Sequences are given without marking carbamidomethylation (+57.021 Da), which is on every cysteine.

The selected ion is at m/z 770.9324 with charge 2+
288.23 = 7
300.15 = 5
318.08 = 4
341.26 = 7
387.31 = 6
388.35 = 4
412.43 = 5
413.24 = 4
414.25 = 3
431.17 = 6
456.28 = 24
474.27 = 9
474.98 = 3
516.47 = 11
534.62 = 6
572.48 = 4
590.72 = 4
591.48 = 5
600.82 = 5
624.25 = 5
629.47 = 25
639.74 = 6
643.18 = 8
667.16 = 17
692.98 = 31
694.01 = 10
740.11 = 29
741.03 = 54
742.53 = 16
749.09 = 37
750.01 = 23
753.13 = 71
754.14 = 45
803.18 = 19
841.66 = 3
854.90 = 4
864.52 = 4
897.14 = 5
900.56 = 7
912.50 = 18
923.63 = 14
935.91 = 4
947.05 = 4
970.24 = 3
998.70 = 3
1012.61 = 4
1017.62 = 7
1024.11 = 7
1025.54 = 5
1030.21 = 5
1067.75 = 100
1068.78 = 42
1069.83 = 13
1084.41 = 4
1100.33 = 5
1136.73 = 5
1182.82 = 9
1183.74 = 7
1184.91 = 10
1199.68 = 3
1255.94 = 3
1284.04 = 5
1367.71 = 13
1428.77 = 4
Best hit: (+43.01)-LTTDPDLILEVLR
Confidence: moderate
Observed mass: 1539.850 Da
Fragment annotation: 288.23 (y2), 387.31 (y3), 516.47 (y4), 629.47 (y5), 742.53 (y6), 1067.75 (y9), 534.62 (y9++), 1182.82 (y10), 692.98 (y12++), 474.27 (b4), 912.50 (b8), 1025.54 (b9), 341.26 (b3-H2O), 456.28 (b4-H2O), 1136.73 (b10-H2O), 1068.78 (y9 isotope), 1183.74 (y10 isotope)

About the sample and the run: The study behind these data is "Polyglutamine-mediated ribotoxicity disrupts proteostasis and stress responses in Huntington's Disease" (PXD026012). Species listed for the study: Homo sapiens and Mus musculus. The sample: method: CID, ion trap MS/MS peak list (MaxQuant). Digestion of the proteins employed trypsin. Fragment masses are of low resolution, good to about 0.5 m/z.